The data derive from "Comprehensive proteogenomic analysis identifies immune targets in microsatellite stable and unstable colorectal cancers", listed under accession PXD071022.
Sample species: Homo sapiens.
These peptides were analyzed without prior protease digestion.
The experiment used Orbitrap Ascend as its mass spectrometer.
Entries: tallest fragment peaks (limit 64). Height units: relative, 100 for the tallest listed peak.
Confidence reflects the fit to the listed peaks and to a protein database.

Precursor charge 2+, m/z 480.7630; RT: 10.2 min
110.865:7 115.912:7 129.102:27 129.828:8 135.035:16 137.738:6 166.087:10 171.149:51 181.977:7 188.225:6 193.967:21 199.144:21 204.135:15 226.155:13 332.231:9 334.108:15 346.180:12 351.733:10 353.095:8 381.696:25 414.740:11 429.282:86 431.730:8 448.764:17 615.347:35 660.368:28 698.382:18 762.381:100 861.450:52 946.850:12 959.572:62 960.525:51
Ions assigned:
204.135	y2 +GK
332.231	y3 +K
429.282	y4 +P
615.347	y6 +AD
762.381	y7 +M(ox)
381.696	y7++
861.450	y8 +V
199.144	b2 +VV
346.180	b3 +M(ox)
129.102	y1-H2O
698.382	y7-CH4SO
171.149	a2
448.764	precursor-CH4SO++
960.525	precursor
226.155	internal-PK
334.108	internal-M(ox)AD
Potential peptides:
1) VVM(ox)ADPKGK (confidence 0.99)
Monoisotopic mass: 959.5110 Da
Error: +0.5 ppm
Share of listed intensity explained: 71%
Observed mass: 959.511 Da
Residues the ladder does not order: A4-D5, G8-K9